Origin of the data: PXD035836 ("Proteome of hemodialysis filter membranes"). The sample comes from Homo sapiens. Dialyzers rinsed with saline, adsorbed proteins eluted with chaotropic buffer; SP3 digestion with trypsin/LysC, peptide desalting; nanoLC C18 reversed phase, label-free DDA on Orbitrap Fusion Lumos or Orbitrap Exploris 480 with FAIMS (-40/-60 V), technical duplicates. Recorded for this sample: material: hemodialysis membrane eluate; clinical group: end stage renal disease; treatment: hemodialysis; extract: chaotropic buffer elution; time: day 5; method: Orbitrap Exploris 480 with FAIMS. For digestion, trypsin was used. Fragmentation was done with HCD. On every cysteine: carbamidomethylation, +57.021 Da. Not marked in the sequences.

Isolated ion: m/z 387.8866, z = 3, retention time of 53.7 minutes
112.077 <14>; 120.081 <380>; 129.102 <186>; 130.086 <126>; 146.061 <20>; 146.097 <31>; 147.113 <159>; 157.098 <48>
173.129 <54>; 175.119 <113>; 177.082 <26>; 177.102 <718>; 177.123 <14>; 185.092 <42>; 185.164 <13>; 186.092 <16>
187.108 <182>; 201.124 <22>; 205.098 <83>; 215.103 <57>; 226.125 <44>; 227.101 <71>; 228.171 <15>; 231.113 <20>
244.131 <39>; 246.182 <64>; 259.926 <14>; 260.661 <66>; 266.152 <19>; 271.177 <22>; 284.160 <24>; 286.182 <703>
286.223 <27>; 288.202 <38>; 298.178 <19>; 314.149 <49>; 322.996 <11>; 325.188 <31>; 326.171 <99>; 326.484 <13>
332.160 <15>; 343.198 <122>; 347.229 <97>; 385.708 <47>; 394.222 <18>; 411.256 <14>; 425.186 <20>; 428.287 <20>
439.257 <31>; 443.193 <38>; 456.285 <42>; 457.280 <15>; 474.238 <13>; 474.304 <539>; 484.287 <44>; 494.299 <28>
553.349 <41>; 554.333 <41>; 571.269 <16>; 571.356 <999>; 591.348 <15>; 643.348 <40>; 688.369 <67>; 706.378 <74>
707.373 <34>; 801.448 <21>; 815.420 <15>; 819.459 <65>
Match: KDVLE[Dehydrated]TFTVK
Estimated probability: 0.75
Next best: KDVLET[Dehydrated]FTVK (confidence 0.15)
Too few site-determining ions to place the modification firmly.
Protein match: CD9 antigen (CD9, P21926) | Species: Homo sapiens | Measured neutral mass: 1160.638 Da
Assignments for the leading candidate:
| m/z | ion |
|---|---|
| 120.081 | immonium F |
| 129.102 | y1-18 |
| 130.086 | y1-17 |
| 147.113 | y1 |
| 227.101 | b2-17 |
| 228.171 | y2-18 |
| 244.131 | b2 |
| 246.182 | y2 |
| 284.160 | b5^2+ |
| 298.178 | y5^2+ |
| 325.188 | b3-18 |
| 326.171 | b3-17 |
| 343.198 | b3 |
| 347.229 | y3 |
| 428.287 | a4 |
| 439.257 | b4-17 |
| 456.285 | b4 |
| 494.299 | y4 |
| 688.369 | y6-18 |
| 706.378 | y6 |
| 801.448 | y7-18 |
| 815.420 | b7 |
| 819.459 | y7 |